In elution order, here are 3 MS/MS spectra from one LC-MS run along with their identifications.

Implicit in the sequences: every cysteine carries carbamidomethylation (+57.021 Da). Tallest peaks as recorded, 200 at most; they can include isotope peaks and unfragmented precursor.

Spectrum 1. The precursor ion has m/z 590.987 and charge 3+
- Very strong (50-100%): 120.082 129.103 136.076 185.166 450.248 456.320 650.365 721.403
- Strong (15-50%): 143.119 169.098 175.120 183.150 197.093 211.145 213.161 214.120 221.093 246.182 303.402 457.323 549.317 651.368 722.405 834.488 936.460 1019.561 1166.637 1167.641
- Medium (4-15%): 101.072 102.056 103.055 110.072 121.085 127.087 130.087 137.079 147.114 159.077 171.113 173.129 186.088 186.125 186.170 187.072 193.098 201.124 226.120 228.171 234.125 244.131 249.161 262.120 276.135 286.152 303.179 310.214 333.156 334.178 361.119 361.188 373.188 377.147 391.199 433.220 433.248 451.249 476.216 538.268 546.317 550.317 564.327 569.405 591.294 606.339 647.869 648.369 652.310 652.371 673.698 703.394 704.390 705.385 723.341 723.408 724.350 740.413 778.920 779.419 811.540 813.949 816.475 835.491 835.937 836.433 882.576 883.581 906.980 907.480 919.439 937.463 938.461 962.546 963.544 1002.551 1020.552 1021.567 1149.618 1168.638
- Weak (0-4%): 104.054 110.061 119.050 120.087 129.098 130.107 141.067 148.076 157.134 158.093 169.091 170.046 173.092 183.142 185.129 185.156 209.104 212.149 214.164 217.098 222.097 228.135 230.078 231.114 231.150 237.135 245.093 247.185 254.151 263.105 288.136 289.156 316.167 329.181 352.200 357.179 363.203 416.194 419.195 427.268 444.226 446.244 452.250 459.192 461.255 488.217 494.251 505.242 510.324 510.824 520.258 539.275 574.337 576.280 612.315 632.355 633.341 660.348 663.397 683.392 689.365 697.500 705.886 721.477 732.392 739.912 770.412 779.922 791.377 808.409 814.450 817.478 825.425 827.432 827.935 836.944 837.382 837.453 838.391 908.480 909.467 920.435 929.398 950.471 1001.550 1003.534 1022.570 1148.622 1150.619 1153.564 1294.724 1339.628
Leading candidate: VNFDKFGQLATVFQR picked at isotope +1
Confidence: confident, 99%
Competing matches: none
PTMs: none
Formula: C82H124N22O22
Calculated monoisotopic mass: 1768.9261 Da
Bond coverage: 14 of 14
Residues the ladder does not order: none
Identified fragments: [(650.365, "y5"), (120.082, "Imm-F"), (721.403, "y6"), (450.248, "y3"), (214.120, "b2"), (1019.561, "y9"), (549.317, "y4"), (834.488, "y7"), (1166.637, "y10"), (651.368, "y5 isotope"), (722.405, "y6 isotope"), (197.093, "b2-17"), (1167.641, "y10 isotope"), (175.120, "y1"), (936.460, "b8"), (451.249, "y3 isotope"), (836.433, "y14(2+) isotope"), (550.317, "y4 isotope"), (703.394, "y6-18"), (835.491, "y7 isotope"), (919.439, "b8-17"), (173.129, "internal TV-28"), (186.125, "a2"), (262.120, "internal NF"), (234.125, "internal NF-28"), (377.147, "internal NFD"), (244.131, "internal DK"), (391.199, "internal FDK"), (538.268, "internal FDKF"), (1002.551, "y9-18 isotope"), (647.869, "y11(2+)"), (778.920, "y13(2+)"), (937.463, "b8 isotope"), (121.085, "Imm-F isotope"), (1168.638, "y10 2nd isotope"), (962.546, "y8"), (286.152, "y2-17"), (705.385, "y12(2+)"), (303.179, "y2"), (835.937, "y14(2+)"), (779.419, "y13(2+) isotope"), (433.220, "y3-17"), (723.408, "y6 2nd isotope"), (333.156, "internal FGQ"), (652.371, "y5 2nd isotope"), (648.369, "y11(2+) isotope"), (816.475, "y7-18"), (1149.618, "y10-17"), (361.188, "b3"), (101.072, "Imm-Q"), (276.135, "internal FQ"), (201.124, "internal TV"), (938.461, "b8 2nd isotope"), (186.088, "internal GQ"), (476.216, "b4"), (963.544, "y8 isotope"), (1148.622, "y10-18"), (157.134, "internal LA-28"), (705.886, "y12(2+) isotope"), (808.409, "b7"), (920.435, "b8-17 isotope"), (827.432, "y14-17(2+)"), (770.412, "y13-17(2+)"), (173.092, "internal AT"), (158.093, "y1-17"), (1150.619, "y10-17 isotope"), (185.129, "internal LA"), (632.355, "y5-18"), (263.105, "internal FD"), (446.244, "internal FGQL"), (633.341, "y5-17"), (791.377, "b7-17"), (539.275, "internal FDKF isotope"), (352.200, "y6-18(2+)"), (1294.724, "y11"), (459.192, "b4-17"), (779.922, "y13(2+) 2nd isotope"), (461.255, "internal KFGQ"), (827.935, "y14-17(2+) isotope"), (452.250, "y3 2nd isotope"), (505.242, "internal NFDK"), (1001.550, "y9-18"), (817.478, "y7-18 isotope")]

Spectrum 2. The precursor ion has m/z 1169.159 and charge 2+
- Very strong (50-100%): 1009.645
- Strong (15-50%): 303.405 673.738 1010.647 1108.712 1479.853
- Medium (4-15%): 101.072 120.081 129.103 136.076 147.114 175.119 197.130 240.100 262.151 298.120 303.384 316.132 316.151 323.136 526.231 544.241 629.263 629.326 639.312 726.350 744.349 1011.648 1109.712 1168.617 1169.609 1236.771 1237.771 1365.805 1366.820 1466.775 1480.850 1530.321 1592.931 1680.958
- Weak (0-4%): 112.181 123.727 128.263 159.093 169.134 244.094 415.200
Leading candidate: EWIDLSLNEQVPPTLLLLSR picked at isotope +1
Confidence: confident, 99%
Competing matches: none
PTMs: none
Formula: C107H174N26O32
Calculated monoisotopic mass: 2335.2787 Da
Bond coverage: 10 of 19
Residues the ladder does not order: E1-W2, I3-D4, L5-S6, P12-L18
Identified fragments: [(1009.645, "y9"), (1010.647, "y9 isotope"), (1108.712, "y10"), (1479.853, "y13"), (1236.771, "y11"), (1011.648, "y9 2nd isotope"), (298.120, "b2-18"), (1109.712, "y10 isotope"), (316.132, "b2"), (526.231, "b4-18"), (175.119, "y1"), (262.151, "y2"), (1365.805, "y12"), (1592.931, "y14"), (1237.771, "y11 isotope"), (1480.850, "y13 isotope"), (726.350, "b6-18"), (101.072, "Imm-Q"), (544.241, "b4"), (316.151, "internal DLS"), (197.130, "internal VP"), (639.312, "b5-18"), (1366.820, "y12 isotope"), (415.200, "internal WID"), (159.093, "Imm-W"), (169.134, "internal VP-28"), (244.094, "internal NE")]

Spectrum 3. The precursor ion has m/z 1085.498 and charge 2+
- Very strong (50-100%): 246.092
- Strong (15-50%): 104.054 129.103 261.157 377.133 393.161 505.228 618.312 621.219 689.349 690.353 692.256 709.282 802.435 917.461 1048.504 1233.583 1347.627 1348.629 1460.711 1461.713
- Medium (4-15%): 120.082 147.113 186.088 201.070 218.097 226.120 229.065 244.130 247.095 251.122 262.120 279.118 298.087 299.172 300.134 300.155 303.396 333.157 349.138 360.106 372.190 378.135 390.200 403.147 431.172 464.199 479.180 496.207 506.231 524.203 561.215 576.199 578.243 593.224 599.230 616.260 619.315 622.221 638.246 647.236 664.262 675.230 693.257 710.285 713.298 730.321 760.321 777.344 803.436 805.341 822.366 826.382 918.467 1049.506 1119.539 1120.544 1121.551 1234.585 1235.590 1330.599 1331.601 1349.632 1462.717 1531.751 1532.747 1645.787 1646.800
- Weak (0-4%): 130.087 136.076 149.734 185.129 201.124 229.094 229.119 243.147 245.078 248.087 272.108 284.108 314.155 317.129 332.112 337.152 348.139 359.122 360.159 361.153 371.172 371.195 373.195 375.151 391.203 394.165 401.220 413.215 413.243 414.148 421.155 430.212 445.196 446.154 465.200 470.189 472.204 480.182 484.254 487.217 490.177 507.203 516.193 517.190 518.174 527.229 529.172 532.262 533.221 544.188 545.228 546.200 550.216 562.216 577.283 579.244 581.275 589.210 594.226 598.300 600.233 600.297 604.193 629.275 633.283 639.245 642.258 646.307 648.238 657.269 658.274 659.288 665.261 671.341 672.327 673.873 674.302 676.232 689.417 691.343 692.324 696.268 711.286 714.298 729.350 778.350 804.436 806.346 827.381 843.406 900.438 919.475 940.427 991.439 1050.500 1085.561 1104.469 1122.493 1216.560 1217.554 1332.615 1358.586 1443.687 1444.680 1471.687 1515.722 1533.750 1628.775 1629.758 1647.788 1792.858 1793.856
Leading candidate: MNMFNAINNAMDLALDENK picked at isotope +1
Confidence: confident, 99%
Competing matches: none
PTMs: none
Formula: C90H145N25O31S3
Calculated monoisotopic mass: 2167.9700 Da
Bond coverage: 17 of 18
Residues the ladder does not order: M1-N2
Identified fragments: [(246.092, "b2"), (377.133, "b3"), (1347.627, "y12"), (689.349, "y6"), (505.228, "y4"), (618.312, "y5"), (1348.629, "y12 isotope"), (802.435, "y7"), (104.054, "Imm-M"), (261.157, "y2"), (393.161, "internal NMF"), (1048.504, "y9"), (917.461, "y8"), (709.282, "b6"), (692.256, "b6-17"), (1461.713, "y13 isotope"), (1460.711, "y13"), (1233.583, "y11"), (621.219, "b5-17"), (690.353, "y6 isotope"), (129.103, "y1-18"), (1119.539, "y10"), (1349.632, "y12 2nd isotope"), (372.190, "y3-18"), (120.082, "Imm-F"), (390.200, "y3"), (1049.506, "y9 isotope"), (333.157, "internal FNA"), (619.315, "y5 isotope"), (803.436, "y7 isotope"), (1120.544, "y10 isotope"), (262.120, "internal FN"), (1234.585, "y11 isotope"), (464.199, "internal MFNA"), (918.467, "y8 isotope"), (1330.599, "y12-17"), (1532.747, "y14 isotope"), (805.341, "b7-17"), (506.231, "y4 isotope"), (1645.787, "y15"), (1646.800, "y15 isotope"), (1462.717, "y13 2nd isotope"), (247.095, "b2 isotope"), (710.285, "b6 isotope"), (496.207, "a4"), (229.065, "b2-17"), (1531.751, "y14"), (251.122, "internal MF-28"), (1331.601, "y12-17 isotope"), (147.113, "y1"), (360.106, "b3-17"), (218.097, "a2"), (693.257, "b6-17 isotope"), (378.135, "b3 isotope"), (279.118, "internal MF"), (638.246, "b5"), (299.172, "internal NAI"), (186.088, "internal NA"), (300.155, "internal DLA"), (1235.590, "y11 2nd isotope"), (300.134, "internal NNA"), (244.130, "y2-17"), (1121.551, "y10 2nd isotope"), (349.138, "a3"), (524.203, "b4"), (431.172, "internal NNAM"), (822.366, "b7"), (622.221, "b5-17 isotope"), (1533.750, "y14 2nd isotope"), (130.087, "y1-17"), (359.122, "b3-18"), (1050.500, "y9 2nd isotope"), (1332.615, "y12-17 2nd isotope"), (229.119, "internal DL"), (317.129, "internal NAM"), (245.078, "internal DE"), (1443.687, "y13-17"), (487.217, "y4-18"), (391.203, "y3 isotope"), (1792.858, "y16"), (671.341, "y6-18"), (1793.856, "y16 isotope"), (1444.680, "y13-17 isotope"), (465.200, "internal MFNA isotope"), (804.436, "y7 2nd isotope"), (229.094, "internal NN"), (185.129, "internal AI"), (413.215, "internal NAIN"), (472.204, "internal LDEN"), (1216.560, "y11-17"), (806.346, "b7-17 isotope"), (243.147, "y2-18"), (919.475, "y8 2nd isotope"), (1104.469, "b10-17"), (507.203, "internal NMFN"), (1628.775, "y15-17"), (360.159, "internal MDL"), (373.195, "y3-18 isotope"), (394.165, "internal NMF isotope"), (413.243, "internal DLAL"), (711.286, "b6 2nd isotope"), (201.124, "internal DL-28"), (639.245, "b5 isotope"), (1217.554, "y11-17 isotope"), (900.438, "y8-17"), (600.297, "y5-18"), (672.327, "y6-17")]

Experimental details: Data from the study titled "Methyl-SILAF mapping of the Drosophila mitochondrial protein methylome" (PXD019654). Origin (species): Drosophila melanogaster. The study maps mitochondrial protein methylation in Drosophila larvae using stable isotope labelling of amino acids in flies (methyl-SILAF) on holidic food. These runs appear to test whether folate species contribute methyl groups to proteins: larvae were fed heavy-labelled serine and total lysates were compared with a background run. Protease for the digest: trypsin. The data were collected using HCD fragmentation.